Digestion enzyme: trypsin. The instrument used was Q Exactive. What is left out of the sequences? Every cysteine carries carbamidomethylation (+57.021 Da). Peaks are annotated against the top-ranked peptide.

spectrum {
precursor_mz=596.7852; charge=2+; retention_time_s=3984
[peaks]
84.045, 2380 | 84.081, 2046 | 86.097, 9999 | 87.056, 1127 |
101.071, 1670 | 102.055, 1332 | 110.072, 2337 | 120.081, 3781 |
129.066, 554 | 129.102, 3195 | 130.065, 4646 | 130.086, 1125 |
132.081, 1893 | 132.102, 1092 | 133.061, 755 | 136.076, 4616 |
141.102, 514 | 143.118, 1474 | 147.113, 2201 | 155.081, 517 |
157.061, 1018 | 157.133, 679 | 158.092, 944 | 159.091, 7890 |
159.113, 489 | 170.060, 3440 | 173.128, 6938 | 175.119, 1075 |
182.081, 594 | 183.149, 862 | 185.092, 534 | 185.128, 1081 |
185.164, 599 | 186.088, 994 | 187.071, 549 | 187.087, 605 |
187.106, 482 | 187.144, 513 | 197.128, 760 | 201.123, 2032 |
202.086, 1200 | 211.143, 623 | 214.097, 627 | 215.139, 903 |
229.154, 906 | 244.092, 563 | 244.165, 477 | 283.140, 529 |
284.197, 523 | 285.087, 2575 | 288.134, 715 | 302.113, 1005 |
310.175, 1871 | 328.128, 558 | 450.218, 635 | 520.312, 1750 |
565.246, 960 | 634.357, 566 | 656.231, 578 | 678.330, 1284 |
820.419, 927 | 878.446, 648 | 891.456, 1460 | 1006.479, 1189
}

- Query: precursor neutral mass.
  First m/z − 1.00728, then × 2: 1191.556 Da.

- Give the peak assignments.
  147.11,y1+ +K
310.18,y2+ +Y
520.31,y4+ +PI
634.36,y5+ +N
820.42,y7+ +GE
891.46,y8+ +A
1006.48,y9+ +D
302.11,b2+ +WD
129.10,y1-H2O+
130.09,y1-NH3+
656.23,b6-NH3+
244.09,int DAG
84.05,imm(E-H2O)
84.08,imm(K-NH3)
86.10,imm(L/I)
87.06,imm(N)
102.06,imm(E)
136.08,imm(Y)
159.09,imm(W)

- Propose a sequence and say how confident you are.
  WDAGENPIYK, 0.99

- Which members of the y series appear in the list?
  y1, y2, y4, y5, y7, y8 and y9.